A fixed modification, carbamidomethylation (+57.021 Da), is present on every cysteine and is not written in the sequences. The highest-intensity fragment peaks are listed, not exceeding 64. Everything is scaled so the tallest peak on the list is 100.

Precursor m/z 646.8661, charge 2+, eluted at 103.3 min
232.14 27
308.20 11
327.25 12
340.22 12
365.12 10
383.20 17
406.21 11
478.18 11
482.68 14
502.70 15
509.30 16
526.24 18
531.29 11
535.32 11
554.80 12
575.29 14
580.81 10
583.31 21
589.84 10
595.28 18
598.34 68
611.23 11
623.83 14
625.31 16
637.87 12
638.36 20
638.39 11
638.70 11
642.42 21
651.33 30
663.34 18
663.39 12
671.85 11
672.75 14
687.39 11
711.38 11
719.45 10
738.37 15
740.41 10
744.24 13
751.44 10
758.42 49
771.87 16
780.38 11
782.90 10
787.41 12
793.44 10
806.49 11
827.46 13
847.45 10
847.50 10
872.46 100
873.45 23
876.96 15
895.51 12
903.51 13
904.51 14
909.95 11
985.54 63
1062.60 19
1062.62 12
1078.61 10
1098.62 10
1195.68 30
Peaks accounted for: [(232.14, "y2"), (687.39, "y6"), (758.42, "y7"), (872.46, "y8"), (985.54, "y9"), (1098.62, "y10"), (1195.68, "y11"), (598.34, "y11++"), (308.20, "b3"), (535.32, "b5"), (719.45, "b7"), (847.50, "b8"), (740.41, "y7-H2O"), (589.84, "y11-NH3++"), (637.87, "precursor-H2O++"), (638.36, "precursor-NH3++")]
First choice: PPILNALQVDGR
Confidence in the match: 99%
Runners-up: none in contention
Modifications: none
Formula: C57H97N17O17
Calculated mass: 1291.7248 Da
Error: -5.6 ppm
Intensity explained: 41%
Cleavages seen: 9 of 11
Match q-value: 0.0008
Measured neutral mass: 1291.718 Da
Order not fixed by the main ion series: V9-D10, G11-R12

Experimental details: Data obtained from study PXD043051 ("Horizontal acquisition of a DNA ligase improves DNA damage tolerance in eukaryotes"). Organism: Adineta vaga. Sample details: material: whole animal soluble protein extract. Peptides were produced with trypsin as the protease. What were the spectra measured on? timsTOF Pro.